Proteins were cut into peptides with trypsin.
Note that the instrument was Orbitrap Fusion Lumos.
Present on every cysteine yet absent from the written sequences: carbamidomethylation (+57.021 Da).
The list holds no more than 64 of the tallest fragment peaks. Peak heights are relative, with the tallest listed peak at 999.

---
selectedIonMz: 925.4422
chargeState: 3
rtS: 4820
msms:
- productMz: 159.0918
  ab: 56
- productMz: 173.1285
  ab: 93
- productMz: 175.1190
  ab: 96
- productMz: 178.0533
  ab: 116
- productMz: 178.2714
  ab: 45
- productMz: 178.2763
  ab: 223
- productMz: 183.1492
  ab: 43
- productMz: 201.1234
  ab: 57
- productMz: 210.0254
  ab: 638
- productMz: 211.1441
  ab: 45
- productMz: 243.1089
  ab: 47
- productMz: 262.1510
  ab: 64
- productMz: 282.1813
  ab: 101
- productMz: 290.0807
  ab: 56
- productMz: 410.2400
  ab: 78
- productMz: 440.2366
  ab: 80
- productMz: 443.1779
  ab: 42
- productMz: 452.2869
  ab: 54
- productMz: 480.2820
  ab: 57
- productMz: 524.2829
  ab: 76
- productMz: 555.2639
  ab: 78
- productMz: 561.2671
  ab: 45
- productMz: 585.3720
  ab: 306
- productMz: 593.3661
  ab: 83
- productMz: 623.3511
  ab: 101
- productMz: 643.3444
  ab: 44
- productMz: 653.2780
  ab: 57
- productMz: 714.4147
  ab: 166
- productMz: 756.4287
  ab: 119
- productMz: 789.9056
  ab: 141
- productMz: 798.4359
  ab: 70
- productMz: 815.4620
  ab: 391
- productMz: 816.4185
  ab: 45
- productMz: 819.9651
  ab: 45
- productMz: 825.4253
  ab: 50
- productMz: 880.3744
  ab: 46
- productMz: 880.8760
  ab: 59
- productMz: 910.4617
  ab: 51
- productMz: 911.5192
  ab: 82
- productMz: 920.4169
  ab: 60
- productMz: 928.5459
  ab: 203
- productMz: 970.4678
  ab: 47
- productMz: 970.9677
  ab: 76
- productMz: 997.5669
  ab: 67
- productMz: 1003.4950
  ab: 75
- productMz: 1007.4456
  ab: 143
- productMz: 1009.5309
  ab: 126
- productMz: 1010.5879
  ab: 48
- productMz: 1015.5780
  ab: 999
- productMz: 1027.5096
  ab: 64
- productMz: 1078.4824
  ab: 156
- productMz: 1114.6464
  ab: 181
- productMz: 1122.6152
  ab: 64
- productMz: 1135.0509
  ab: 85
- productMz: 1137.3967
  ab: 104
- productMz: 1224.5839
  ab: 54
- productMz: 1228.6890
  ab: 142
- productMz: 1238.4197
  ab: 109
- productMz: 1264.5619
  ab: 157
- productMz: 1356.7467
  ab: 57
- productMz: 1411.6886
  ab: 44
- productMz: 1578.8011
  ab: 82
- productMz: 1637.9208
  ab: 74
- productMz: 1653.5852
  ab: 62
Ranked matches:
- PAALVENSQVICEVWASNLEEEMR (highly likely, 90%)
PTMs: only the fixed ones
Molecular formula: C118H188N32O41S2
Error: -0.1 ppm
Share of listed intensity explained: 14%
Precursor neutral mass: 2773.305 Da
Residues the ladder does not order: P1-V5, E6-Q9, C12-E13, N18-M23
Ion assignments: immonium W 159.0918, y1 175.1190, b5 452.2869, b9 910.4617, y7 920.4169, y8 1007.4456, b10 1009.5309, y9 1078.4824, b11 1122.6152, y10 1264.5619, b13 1411.6886